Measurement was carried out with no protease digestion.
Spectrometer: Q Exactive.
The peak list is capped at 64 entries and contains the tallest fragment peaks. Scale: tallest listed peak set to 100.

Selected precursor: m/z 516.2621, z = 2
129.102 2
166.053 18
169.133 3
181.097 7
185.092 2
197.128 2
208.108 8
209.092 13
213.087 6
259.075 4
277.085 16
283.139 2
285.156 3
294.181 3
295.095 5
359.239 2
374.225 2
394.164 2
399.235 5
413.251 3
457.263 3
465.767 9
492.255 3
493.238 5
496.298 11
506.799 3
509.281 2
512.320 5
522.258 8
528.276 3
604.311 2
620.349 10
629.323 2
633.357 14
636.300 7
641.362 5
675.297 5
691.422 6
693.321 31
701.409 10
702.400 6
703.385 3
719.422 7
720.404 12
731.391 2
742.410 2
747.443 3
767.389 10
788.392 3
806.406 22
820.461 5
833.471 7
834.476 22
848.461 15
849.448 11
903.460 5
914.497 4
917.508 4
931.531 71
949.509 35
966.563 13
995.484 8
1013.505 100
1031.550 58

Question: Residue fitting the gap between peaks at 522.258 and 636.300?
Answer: The separation is 114.042, consistent with asparagine (N) at residue mass 114.043.

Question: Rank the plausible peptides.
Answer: QPLGNKVEM[Oxidation] [almost certain]

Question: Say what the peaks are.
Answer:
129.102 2 unassigned
166.053 18 y1
169.133 3 unassigned
181.097 7 unassigned
185.092 2 unassigned
197.128 2 unassigned
208.108 8 b2-H2O
209.092 13 b2-NH3
213.087 6 unassigned
259.075 4 unassigned
277.085 16 y2-H2O
283.139 2 unassigned
285.156 3 internal LGN
294.181 3 unassigned
295.095 5 y2
359.239 2 unassigned
374.225 2 unassigned
394.164 2 y3
399.235 5 internal GNKV
413.251 3 internal LGNK
457.263 3 unassigned
465.767 9 unassigned
492.255 3 b5-H2O
493.238 5 b5-NH3
496.298 11 unassigned
506.799 3 unassigned
509.281 2 unassigned
512.320 5 unassigned
522.258 8 y4
528.276 3 unassigned
604.311 2 unassigned
620.349 10 b6-H2O
629.323 2 y6-CH4SO
633.357 14 unassigned
636.300 7 y5
641.362 5 unassigned
675.297 5 unassigned
691.422 6 unassigned
693.321 31 y6
701.409 10 unassigned
702.400 6 unassigned
703.385 3 unassigned
719.422 7 b7-H2O
720.404 12 b7-NH3
731.391 2 unassigned
742.410 2 y7-CH4SO
747.443 3 unassigned
767.389 10 unassigned
788.392 3 y7-H2O
806.406 22 y7
820.461 5 unassigned
833.471 7 unassigned
834.476 22 unassigned
848.461 15 b8-H2O
849.448 11 b8-NH3
903.460 5 y8
914.497 4 unassigned
917.508 4 unassigned
931.531 71 unassigned
949.509 35 unassigned
966.563 13 unassigned
995.484 8 unassigned
1013.505 100 unassigned
1031.550 58 unassigned
Apparently also in the isolation window: VPSLHHRAL [z=2] - b2 197.128, y3 359.239, y4 496.298, y5 633.357, y7 833.471